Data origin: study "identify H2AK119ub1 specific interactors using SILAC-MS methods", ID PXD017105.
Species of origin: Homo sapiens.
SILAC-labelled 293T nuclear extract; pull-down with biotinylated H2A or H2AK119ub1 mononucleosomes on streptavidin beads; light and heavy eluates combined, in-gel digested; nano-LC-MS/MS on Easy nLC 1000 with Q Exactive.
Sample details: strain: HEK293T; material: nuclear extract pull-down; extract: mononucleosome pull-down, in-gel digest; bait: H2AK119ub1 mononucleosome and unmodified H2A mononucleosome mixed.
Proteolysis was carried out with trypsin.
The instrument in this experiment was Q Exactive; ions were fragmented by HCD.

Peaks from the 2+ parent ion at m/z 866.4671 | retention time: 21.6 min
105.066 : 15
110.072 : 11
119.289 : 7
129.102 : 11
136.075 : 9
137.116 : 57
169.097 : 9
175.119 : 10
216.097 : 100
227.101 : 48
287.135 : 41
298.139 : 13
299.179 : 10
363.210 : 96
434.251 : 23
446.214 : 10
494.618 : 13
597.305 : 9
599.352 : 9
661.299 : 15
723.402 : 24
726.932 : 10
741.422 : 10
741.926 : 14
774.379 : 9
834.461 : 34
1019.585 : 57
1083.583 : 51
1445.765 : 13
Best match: SQAPEK[Label:13C(6)15N(2)]PLVISQM[Oxidation]GSK[Label:13C(6)15N(2)] (prob. 90%)
Modifications: a heavy SILAC label on K6, oxidation on M13 and a heavy SILAC label on K16
Calculated monoisotopic mass: 1730.9208 Da
Error: -0.6 ppm
Matched intensity: 64%
Protein match: RNA exonuclease 4 (REXO4, Q9GZR2)
Location: 82-97
Measured neutral mass: 1730.920 Da
Stretches of unproven order: S1-Q2, P4-K6, P7-V9, S11-Q12, G14-K16
Annotation: y1-18 137.116, b2 216.097, b3 287.135, internal-APE 298.139, y3 299.179, internal-PEK[Label:13C(6)15N(2)] 363.210, y4 446.214, y6-64 597.305, y6 661.299, y13^2 723.402, y7 774.379, parent-64^2 834.461, y10 1083.583